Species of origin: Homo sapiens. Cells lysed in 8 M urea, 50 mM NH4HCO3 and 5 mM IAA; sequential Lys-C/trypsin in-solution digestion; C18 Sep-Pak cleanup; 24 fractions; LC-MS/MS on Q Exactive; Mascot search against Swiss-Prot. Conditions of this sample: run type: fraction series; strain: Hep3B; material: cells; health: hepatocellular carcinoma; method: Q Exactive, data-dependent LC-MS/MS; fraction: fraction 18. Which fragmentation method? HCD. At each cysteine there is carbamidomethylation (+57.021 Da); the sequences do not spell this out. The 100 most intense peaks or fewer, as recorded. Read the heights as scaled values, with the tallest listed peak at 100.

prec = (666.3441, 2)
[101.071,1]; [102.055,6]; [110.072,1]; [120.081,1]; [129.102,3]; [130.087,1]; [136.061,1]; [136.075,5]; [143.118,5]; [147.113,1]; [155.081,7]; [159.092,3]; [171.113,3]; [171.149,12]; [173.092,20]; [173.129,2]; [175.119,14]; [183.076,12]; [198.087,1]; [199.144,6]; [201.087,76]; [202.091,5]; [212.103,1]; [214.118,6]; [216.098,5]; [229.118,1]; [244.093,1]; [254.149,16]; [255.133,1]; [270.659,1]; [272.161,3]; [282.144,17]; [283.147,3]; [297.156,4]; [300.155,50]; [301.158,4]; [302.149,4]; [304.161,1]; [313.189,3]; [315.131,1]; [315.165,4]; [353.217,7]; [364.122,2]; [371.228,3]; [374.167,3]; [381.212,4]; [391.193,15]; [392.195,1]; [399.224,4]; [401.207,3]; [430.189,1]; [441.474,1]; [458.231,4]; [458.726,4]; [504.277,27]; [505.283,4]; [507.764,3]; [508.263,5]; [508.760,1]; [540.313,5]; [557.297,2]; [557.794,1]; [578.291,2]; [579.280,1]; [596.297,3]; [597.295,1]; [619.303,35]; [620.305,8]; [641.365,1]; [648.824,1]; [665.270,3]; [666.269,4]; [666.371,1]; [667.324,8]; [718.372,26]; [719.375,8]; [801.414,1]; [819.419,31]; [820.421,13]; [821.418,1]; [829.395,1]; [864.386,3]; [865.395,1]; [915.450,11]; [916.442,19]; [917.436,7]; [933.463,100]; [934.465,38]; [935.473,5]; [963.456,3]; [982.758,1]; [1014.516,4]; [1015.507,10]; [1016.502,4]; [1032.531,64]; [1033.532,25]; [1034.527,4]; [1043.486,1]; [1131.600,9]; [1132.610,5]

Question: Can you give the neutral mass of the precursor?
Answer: Applying (m/z − 1.00728) × 2 yields 1330.674 Da.

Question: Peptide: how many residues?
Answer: The peptide has 12 residues.

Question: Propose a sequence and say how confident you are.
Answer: EAVVNTVDISER (confident)

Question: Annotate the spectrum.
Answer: 175.119 = y1, 304.161 = y2, 391.193 = y3, 504.277 = y4, 619.303 = y5, 718.372 = y6, 819.419 = y7, 933.463 = y8, 1032.531 = y9, 1131.600 = y10, 201.087 = b2, 300.155 = b3, 399.224 = b4, 374.167 = y3-NH3, 801.414 = y7-H2O, 401.207 = y7-H2O++, 915.450 = y8-H2O, 916.442 = y8-NH3, 458.231 = y8-H2O++, 458.726 = y8-NH3++, 1014.516 = y9-H2O, 1015.507 = y9-NH3, 507.764 = y9-H2O++, 557.297 = y10-H2O++, 183.076 = b2-H2O, 282.144 = b3-H2O, 381.212 = b4-H2O, 102.055 = a1, 173.092 = a2, 272.161 = a3, 371.228 = a4, 143.118 = int. AV-CO, 171.113 = int. AV, 171.149 = int. VV-CO, 198.087 = int. NT-H2O, 199.144 = int. VV, 214.118 = int. VN, 216.098 = int. NT, 229.118 = int. DI, 297.156 = int. VNT-H2O, 313.189 = int. VVN, 315.165 = int. VNT, 202.091 = b2 isotope, 283.147 = b3-H2O isotope, 301.158 = b3 isotope, 392.195 = y3 isotope, 505.283 = y4 isotope, 620.305 = y5 isotope, 719.375 = y6 isotope, 820.421 = y7 isotope, 821.418 = y7 2nd isotope, 934.465 = y8 isotope, 935.473 = y8 2nd isotope, 1016.502 = y9-NH3 isotope, 1033.532 = y9 isotope, 1034.527 = y9 2nd isotope, 1132.610 = y10 isotope

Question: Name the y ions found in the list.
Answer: y1, y2, y3, y4, y5, y6, y7, y8, y9 and y10.

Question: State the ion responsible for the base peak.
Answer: The signal at m/z 933.463 is annotated y8: the last 8 residues (NTVDISER), charge 1+.

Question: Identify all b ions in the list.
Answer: b2, b3 and b4.

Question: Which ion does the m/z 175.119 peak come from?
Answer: You are looking at y1 at m/z 175.119, which corresponds to the last residue (R), charge 1+.